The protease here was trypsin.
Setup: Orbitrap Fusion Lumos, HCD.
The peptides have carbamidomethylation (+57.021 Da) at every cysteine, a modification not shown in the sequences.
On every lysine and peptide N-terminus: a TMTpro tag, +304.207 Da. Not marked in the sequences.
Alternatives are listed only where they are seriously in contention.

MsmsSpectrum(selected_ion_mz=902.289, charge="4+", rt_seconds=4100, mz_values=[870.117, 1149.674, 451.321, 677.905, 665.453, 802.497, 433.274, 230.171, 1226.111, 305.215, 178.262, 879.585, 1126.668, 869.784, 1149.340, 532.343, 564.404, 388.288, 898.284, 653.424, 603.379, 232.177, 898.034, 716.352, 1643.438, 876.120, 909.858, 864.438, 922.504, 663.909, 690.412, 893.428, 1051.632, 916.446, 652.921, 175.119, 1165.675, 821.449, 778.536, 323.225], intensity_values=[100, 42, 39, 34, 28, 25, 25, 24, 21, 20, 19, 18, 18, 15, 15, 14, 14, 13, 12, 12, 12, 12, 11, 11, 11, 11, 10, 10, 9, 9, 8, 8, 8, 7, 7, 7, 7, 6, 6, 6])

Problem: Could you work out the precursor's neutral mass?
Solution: In daltons, 3605.127, from (m/z − 1.00728) × 4.

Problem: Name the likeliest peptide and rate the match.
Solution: QVASMTKPTTIIEKNGDTITIK
Conf.: almost certain
Lower-ranked matches: none

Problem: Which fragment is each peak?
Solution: 305.22: whole tag, 433.27: b1, 451.32: y1, 532.34: b2, 564.40: y2, 603.38: b3, 665.45: y3, 677.91: b7(2+), 690.41: b4, 778.54: y4, 821.45: b5, 879.59: y5, 898.03: precursor-NH3(4+), 898.28: precursor-NH3(4+) isotope, 909.86: b17(3+), 922.50: b6, 1051.63: y7, 1126.67: y15(2+), 1165.68: y8

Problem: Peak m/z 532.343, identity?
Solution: The identity of the m/z 532.343 peak is b2: the first 2 residues (QV), charge 1+.

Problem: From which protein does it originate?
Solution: Fatty acid-binding protein, heart (Fabp3, P11404), residues 32 to 53.

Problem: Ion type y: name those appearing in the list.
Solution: y1, y2, y3, y4, y5, y7, y8 and y15.

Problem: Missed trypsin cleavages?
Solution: Missed after K14; count 1.